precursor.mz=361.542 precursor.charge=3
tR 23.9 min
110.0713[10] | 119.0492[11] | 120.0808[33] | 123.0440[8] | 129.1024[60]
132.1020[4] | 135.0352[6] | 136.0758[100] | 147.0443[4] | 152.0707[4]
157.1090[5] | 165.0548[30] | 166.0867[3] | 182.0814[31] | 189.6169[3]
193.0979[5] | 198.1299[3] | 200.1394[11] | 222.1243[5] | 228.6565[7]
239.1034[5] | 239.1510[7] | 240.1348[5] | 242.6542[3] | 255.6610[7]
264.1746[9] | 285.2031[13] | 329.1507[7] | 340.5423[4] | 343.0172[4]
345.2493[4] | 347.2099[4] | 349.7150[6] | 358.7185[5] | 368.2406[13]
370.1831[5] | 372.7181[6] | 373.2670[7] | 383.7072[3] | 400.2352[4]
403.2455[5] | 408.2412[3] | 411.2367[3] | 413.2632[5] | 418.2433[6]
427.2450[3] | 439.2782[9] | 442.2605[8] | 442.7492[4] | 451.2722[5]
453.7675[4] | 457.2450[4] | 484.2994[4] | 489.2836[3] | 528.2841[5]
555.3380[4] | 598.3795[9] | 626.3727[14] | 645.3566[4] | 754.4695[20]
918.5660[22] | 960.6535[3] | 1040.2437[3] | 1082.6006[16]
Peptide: RKQAAAKFY [almost certain]
Mods: none; Theoretical neutral mass: 1081.6033 Da; Backbone bonds with an ion: 7 of 8; Residues whose order the peaks leave open: R1-K2
Peak identities: 182.0814 [y_1] | 329.1507 [y_2] | 457.2450 [y_3] | 528.2841 [y_4] | 285.2031 [b_2] | 413.2632 [b_3] | 484.2994 [b_4] | 242.6542 [b_4 2+] | 555.3380 [b_5] | 626.3727 [b_6] | 754.4695 [b_7] | 451.2722 [b_8 2+] | 198.1299 [b_3-H2O 2+] | 598.3795 [a_6] | 200.1394 [internal AK] | 347.2099 [internal AKF] | 418.2433 [internal AAKF] | 120.0808 [imm F] | 136.0758 [imm Y]

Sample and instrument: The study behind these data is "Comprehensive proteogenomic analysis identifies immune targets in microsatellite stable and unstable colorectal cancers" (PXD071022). The sample was sourced from Homo sapiens. Enzyme: none (no digestion step). Spectra were acquired on Orbitrap Ascend.